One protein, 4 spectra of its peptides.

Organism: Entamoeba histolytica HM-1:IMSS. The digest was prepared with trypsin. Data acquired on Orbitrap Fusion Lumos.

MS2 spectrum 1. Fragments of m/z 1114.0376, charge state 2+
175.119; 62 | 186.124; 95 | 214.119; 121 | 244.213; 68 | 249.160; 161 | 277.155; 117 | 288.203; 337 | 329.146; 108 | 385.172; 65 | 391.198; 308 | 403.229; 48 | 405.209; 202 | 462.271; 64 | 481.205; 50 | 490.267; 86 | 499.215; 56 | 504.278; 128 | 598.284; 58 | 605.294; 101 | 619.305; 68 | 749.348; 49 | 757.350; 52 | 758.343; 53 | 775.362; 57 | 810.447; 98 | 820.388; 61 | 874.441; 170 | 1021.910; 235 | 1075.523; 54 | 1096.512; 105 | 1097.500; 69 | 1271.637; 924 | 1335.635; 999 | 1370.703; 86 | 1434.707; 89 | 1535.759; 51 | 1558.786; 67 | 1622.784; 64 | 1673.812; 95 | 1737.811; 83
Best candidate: YINVDSTVPYSNPM[Oxidation]NLDIR
Confidence in the match: 99%
What each peak is: 175.12 y1, 288.20 y2, 403.23 y3, 874.44 y7, 1075.52 y9, 1335.64 y11, 1434.71 y12, 1535.76 y13, 1622.78 y14, 1737.81 y15, 277.16 b2, 391.20 b3, 490.27 b4, 605.29 b5, 810.45 y7-CH4SO, 1271.64 y11-CH4SO, 1370.70 y12-CH4SO, 1558.79 y14-CH4SO, 1673.81 y15-CH4SO, 775.36 b7-H2O, 249.16 a2, 462.27 a4, 186.12 NV-CO internal, 214.12 NV internal, 329.15 NVD internal

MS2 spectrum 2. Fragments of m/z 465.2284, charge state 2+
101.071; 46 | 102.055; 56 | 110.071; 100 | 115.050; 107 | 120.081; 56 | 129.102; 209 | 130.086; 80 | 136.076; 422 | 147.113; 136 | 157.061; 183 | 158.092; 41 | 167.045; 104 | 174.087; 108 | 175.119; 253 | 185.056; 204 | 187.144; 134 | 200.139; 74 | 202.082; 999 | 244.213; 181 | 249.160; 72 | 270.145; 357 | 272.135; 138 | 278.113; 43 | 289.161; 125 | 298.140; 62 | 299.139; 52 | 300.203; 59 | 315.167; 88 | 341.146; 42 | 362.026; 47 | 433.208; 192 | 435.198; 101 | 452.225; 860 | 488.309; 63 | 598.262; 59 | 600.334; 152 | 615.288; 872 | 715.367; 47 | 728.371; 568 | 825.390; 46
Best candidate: SNLYYNR
Confidence in the match: 99%
What each peak is: 175.12 y1, 289.16 y2, 452.23 y3, 615.29 y4, 728.37 y5, 202.08 b2, 315.17 b3, 158.09 y1-NH3, 272.14 y2-NH3, 435.20 y3-NH3, 598.26 y4-NH3, 825.39 y6-NH3, 185.06 b2-NH3, 298.14 b3-NH3, 174.09 a2, 278.11 YN internal, 136.08 immonium Y

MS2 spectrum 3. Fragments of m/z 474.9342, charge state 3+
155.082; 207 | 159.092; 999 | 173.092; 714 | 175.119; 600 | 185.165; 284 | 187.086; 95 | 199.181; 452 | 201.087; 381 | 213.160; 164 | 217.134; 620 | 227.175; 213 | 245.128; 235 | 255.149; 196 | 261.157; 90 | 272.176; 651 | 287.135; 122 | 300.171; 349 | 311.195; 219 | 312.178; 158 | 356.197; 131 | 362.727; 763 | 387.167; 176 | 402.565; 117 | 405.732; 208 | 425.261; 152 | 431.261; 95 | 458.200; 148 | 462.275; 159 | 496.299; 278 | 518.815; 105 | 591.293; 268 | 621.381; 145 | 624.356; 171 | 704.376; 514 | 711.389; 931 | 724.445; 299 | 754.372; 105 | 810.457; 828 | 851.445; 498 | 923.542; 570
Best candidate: AEWIIVSQALHR
Confidence in the match: 99%
What each peak is: 175.12 y1, 312.18 y2, 425.26 y3, 496.30 y4, 624.36 y5, 711.39 y6, 356.20 y6(2+), 810.46 y7, 405.73 y7(2+), 923.54 y8, 462.28 y8(2+), 518.82 y9(2+), 201.09 b2, 387.17 b3, 173.09 a2, 185.17 IV-CO internal, 199.18 II-CO internal, 213.16 IV internal, 227.18 II internal, 272.18 WI-CO internal, 287.14 SQA internal, 300.17 WI internal, 159.09 immonium W

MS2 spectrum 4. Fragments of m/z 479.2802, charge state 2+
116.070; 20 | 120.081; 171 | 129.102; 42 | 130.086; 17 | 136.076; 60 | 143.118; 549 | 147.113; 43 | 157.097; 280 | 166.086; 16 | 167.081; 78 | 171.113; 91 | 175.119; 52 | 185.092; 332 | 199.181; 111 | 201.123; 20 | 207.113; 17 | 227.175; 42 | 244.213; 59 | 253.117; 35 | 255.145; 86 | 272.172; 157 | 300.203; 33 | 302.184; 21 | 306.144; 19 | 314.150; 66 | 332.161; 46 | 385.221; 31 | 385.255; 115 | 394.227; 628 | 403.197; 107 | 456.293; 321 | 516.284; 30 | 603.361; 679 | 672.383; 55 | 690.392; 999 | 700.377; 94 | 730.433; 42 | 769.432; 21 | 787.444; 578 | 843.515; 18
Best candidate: GIPSFAIPR
Confidence in the match: 99%
What each peak is: 175.12 y1, 272.17 y2, 385.26 y3, 456.29 y4, 603.36 y5, 302.18 y5(2+), 690.39 y6, 787.44 y7, 394.23 y7(2+), 171.11 b2, 255.15 y2-NH3, 672.38 y6-H2O, 769.43 y7-H2O, 385.22 y7-H2O(2+), 143.12 a2, 157.10 PS-CO internal, 167.08 PS-H2O internal, 185.09 PS internal, 306.14 SFA internal, 314.15 PSF-H2O internal, 332.16 PSF internal, 403.20 PSFA internal, 516.28 PSFAI internal, 120.08 immonium F

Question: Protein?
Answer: Long-chain-fatty-acid--CoA ligase, putative (EHI_029050, C4M4W9).

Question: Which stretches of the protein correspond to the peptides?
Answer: SNLYYNR (26-32), AEWIIVSQALHR (119-130), YINVDSTVPYSNPMNLDIR (181-199), GIPSFAIPR (559-567).

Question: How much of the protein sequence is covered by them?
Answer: 8% of the protein: 47 of 613 residues.